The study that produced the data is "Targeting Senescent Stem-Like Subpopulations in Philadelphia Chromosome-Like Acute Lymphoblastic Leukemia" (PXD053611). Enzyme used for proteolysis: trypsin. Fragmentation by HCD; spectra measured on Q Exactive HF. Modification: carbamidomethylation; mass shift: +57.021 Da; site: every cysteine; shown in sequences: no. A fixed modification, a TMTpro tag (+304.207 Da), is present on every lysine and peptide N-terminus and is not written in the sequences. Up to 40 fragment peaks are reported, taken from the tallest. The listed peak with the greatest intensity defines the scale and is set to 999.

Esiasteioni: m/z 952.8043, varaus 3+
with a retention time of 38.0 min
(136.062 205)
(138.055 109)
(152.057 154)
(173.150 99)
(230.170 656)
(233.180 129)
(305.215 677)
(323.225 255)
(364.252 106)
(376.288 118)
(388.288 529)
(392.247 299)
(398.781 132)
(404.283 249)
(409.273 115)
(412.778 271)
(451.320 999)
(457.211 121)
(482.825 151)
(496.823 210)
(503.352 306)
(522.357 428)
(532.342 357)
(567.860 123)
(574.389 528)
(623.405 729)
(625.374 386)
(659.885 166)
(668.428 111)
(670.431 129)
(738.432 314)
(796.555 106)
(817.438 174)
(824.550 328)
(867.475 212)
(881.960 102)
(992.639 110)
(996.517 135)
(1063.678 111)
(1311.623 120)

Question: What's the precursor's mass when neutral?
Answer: Computed: 2855.391 Da. Method: (m/z − 1.00728) × 3.

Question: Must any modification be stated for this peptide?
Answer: Yes. Modification list: phosphorylation on S8.

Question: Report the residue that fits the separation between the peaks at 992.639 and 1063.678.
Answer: The step is 71.039; alanine (A) has residue mass 71.037 and matches it.

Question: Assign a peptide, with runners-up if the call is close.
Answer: SKPAAADS(+79.97)EGEEEEDTAK
Estimated confidence: 0.99

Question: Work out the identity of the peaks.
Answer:
whole tag	305.22
a1	364.25
b1	392.25
b2++	412.78
y1	451.32
b4++	496.82
y2	522.36
b5++	532.34
b6++	567.86
y3	623.41
b7++	625.37
b8-H3PO4++	659.89
y4	738.43
a2	796.56
b11-H3PO4++	817.44
b2	824.55
y5	867.48
b12-H3PO4++	881.96
b4	992.64
y6	996.52
b5	1063.68
y9	1311.62